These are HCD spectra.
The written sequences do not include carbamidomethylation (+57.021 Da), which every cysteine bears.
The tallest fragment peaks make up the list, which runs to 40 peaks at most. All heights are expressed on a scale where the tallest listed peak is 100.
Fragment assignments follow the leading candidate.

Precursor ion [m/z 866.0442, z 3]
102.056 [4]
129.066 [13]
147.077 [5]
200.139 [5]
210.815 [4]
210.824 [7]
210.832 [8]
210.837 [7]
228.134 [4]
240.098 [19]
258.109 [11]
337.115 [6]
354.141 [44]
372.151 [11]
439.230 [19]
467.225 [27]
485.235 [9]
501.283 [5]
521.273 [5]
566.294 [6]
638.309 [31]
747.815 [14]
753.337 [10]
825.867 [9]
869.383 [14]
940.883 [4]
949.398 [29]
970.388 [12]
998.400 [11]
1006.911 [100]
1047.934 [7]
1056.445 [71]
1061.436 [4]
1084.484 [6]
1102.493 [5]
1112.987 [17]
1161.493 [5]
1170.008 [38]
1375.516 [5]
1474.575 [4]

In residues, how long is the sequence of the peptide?
Residues: 23.

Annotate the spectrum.
ion	m/z
y6	638.309
y7	753.337
y9	970.388
y14(2+)	747.815
y15(2+)	825.867
y16(2+)	869.383
y17(2+)	949.398
y18(2+)	1006.911
y19(2+)	1056.445
y20(2+)	1112.987
y21(2+)	1170.008
b2	258.109
b3	372.151
b4	485.235
b9	1102.493
y17-NH3(2+)	940.883
y18-NH3(2+)	998.400
y19-NH3(2+)	1047.934
y21-NH3(2+)	1161.493
b2-H2O	240.098
b3-H2O	354.141
b4-H2O	467.225
b5-H2O	566.294
b9-H2O	1084.484
a1	102.056
NL-CO internal	200.139
NL internal	228.134

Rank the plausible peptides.
EQNLVDCSRPQGNQGCN[Deamidated]GGFMAR
Confidence in the match: secure

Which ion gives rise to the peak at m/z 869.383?
m/z 869.383: y16(2+), the last 16 residues (SRPQGNQGCNGGFMAR), charge 2+.

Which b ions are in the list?
b2, b3, b4 and b9.

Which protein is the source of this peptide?
Cathepsin L2 (CTSV, O60911), residues 163 to 185.